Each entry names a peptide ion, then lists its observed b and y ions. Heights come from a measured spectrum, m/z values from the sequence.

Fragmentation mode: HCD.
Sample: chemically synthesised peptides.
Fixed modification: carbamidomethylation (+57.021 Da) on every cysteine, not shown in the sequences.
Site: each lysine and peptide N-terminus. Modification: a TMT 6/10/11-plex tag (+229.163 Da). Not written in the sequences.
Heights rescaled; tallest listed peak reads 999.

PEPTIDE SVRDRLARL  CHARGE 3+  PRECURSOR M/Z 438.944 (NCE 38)
132.102, 87 (y1); 286.690, 261 (b3^2); 288.203, 43 (y2); 314.716, 608 (y5^2); 317.202, 261 (b1); 344.203, 999 (b4^2); 359.240, 521 (y3); 372.230, 217 (y6^2); 416.271, 347 (b2); 422.254, 130 (b5^2)
472.324, 434 (y4); 478.796, 87 (b6^2); 514.314, 825 (b7^2); 628.425, 174 (y5); 687.399, 174 (b4)

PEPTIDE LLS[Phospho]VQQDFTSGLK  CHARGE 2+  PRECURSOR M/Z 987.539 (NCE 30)
343.254, 889 (b1); 376.276, 989 (y1); 456.338, 799 (b2); 489.360, 150 (y2); 546.381, 380 (y3); 633.413, 360 (y4); 734.461, 340 (y5); 850.464, 230 (b5); 881.529, 999 (y6); 996.556, 529 (y7)
1093.549, 330 (b7); 1124.615, 380 (y8); 1252.673, 500 (y9); 1351.742, 390 (y10); 1428.697, 60 (b10); 1598.803, 100 (b12)

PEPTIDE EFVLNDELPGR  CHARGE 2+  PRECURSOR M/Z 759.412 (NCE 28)
175.119, 120 (y1); 232.140, 20 (y2); 329.193, 390 (y3); 359.213, 430 (b1); 442.277, 639 (y4); 506.281, 230 (b2); 571.320, 999 (y5); 605.350, 290 (b3); 686.347, 70 (y6); 718.434, 180 (b4)
800.390, 110 (y7); 832.477, 70 (b5); 913.474, 160 (y8); 947.504, 529 (b6); 1012.542, 90 (y9); 1076.546, 310 (b7); 1159.611, 180 (y10); 1189.630, 230 (b8); 1343.704, 30 (b10)

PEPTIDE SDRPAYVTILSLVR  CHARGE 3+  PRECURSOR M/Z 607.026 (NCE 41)
175.119, 999 (y1); 274.187, 92 (y2); 294.669, 250 (b3^2); 317.202, 79 (b1); 378.714, 53 (b5^2); 387.271, 66 (y3); 432.229, 315 (b2); 460.245, 105 (b6^2); 474.303, 237 (y4); 509.780, 171 (b7^2)
560.303, 657 (b8^2); 587.388, 381 (y5); 616.845, 631 (b9^2); 673.388, 434 (b10^2); 694.425, 223 (y12^2); 700.472, 237 (y6); 716.904, 368 (b11^2); 773.446, 39 (b12^2); 801.519, 579 (y7); 822.980, 105 (b13^2)
900.588, 250 (y8); 919.484, 53 (b6); 1063.651, 131 (y9); 1119.600, 105 (b8); 1134.688, 79 (y10); 1231.741, 368 (y11); 1432.800, 26 (b11)

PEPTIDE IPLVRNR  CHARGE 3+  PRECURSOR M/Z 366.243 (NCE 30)
175.119, 250 (y1); 223.135, 10 (y3^2); 272.669, 20 (y4^2); 289.162, 120 (y2); 343.254, 999 (b1); 377.738, 819 (y6^2); 404.784, 110 (b5^2); 440.307, 40 (b2); 445.263, 20 (y3); 461.805, 80 (b6^2)
544.331, 20 (y4); 553.391, 370 (b3); 652.460, 40 (b4); 657.415, 10 (y5); 754.468, 110 (y6)

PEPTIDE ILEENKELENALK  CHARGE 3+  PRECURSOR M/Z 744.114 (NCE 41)
343.254, 969 (b1); 376.276, 999 (y1); 456.338, 440 (b2); 489.360, 410 (y2); 560.397, 310 (y3); 585.381, 420 (b3); 593.366, 190 (b6^2); 657.887, 420 (b7^2); 674.440, 470 (y4); 701.937, 80 (y8^2)
714.424, 539 (b4); 758.959, 100 (y9^2); 778.950, 290 (b9^2); 803.482, 310 (y5); 823.480, 140 (y10^2); 828.466, 220 (b5); 835.972, 519 (b10^2); 871.490, 220 (b11^2); 888.001, 110 (y11^2); 916.567, 260 (y6)
928.032, 80 (b12^2); 944.543, 310 (y12^2); 1045.609, 170 (y7); 1314.767, 40 (b7)

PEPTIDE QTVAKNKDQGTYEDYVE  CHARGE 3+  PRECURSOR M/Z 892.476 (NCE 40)
148.060, 692 (y1); 247.129, 576 (y2); 358.229, 961 (b1); 459.276, 730 (b2); 493.824, 154 (b5^2); 550.845, 154 (b6^2); 558.345, 692 (b3); 629.382, 384 (b4); 729.474, 154 (b7^2); 786.987, 999 (b8^2)
851.017, 231 (b9^2); 879.527, 115 (b10^2); 930.051, 77 (b11^2); 986.640, 115 (b5); 1011.583, 115 (b12^2); 1076.104, 154 (b13^2); 1100.683, 77 (b6); 1133.618, 538 (b14^2)

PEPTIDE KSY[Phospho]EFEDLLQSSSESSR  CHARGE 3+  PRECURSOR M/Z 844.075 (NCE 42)
175.119, 230 (y1); 262.151, 50 (y2); 294.218, 90 (b1^2); 337.734, 80 (b2^2); 349.183, 220 (y3); 459.249, 60 (b3^2); 478.226, 50 (y4); 523.770, 220 (b4^2); 565.258, 80 (y5); 587.428, 80 (b1)
597.304, 120 (b5^2); 652.290, 110 (y6); 661.825, 180 (b6^2); 674.460, 20 (b2); 719.339, 999 (b7^2); 739.322, 280 (y7); 775.881, 110 (b8^2); 832.423, 30 (b9^2); 867.380, 210 (y8); 980.464, 130 (y9)
1046.532, 20 (b4); 1093.548, 120 (y10); 1208.575, 60 (y11); 1322.643, 10 (b6); 1337.618, 20 (y12); 1437.670, 50 (b7); 1484.686, 20 (y13)